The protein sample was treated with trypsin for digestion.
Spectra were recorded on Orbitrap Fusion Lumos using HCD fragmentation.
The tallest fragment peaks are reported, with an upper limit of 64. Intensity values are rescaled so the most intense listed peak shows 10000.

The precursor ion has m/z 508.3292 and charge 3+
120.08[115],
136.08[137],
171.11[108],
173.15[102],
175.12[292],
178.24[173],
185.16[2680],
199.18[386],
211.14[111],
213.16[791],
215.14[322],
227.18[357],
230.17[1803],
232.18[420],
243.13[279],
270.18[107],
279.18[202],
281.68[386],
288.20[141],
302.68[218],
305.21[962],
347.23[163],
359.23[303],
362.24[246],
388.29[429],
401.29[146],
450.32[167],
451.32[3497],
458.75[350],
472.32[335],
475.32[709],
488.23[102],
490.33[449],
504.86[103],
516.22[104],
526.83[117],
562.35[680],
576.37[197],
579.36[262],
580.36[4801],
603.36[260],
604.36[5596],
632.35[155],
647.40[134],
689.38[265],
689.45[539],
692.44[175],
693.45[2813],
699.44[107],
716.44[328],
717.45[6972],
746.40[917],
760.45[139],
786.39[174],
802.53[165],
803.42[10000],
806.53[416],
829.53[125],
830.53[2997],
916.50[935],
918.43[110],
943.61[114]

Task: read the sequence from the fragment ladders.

At charge 3+, a precursor m/z of 508.3292 gives a neutral mass of 1521.966 Da.

From the C-terminus, the y series, with water plus one proton (19.018) as its origin:
y1 451.32: +432.30 = K(+304.21)
y2 580.36: +129.04 = E
y3 693.45: +113.09 = L/I
y4 806.53: +113.08 = L/I
From the last y ion to the whole peptide (MH+): 716.44 = residues not identified by this step

For the b series, read from the N-terminus and start from a proton (1.007):
b1 362.24: +361.23 = G with the terminal +304.21
b2 475.32: +113.08 = L/I
b3 604.36: +129.04 = E
b4 717.45: +113.09 = L/I
b5 830.53: +113.08 = L/I
b6 943.61: +113.08 = L/I
Last b ion to MH+ minus water: 561.35 = possibly E + K(+304.21) (order not shown)

matched_peptide = [TMTpro]-GIEILLEK[TMTpro]; calculated_mass = 1521.963 Da. Note that the steps do not separate L from I.

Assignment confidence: firm
Annotated peaks: y1 +K[TMTpro] 451.32, y2 +E 580.36, y3 +L 693.45, y3^2 347.23, y4 +L 806.53, b1 +[TMTpro]-G 362.24, b2 +I 475.32, b3 +E 604.36, b4 +I 717.45, b5 +L 830.53, b6 +L 943.61, y2-H2O 562.35, y2-H2O^2 281.68, b4-H2O 699.44, a3 576.37, a4 689.45, a5 802.53, int. IL-CO 199.18, int. IE-CO 215.14, int. IL 227.18, int. IE 243.13, cleaved tag 305.21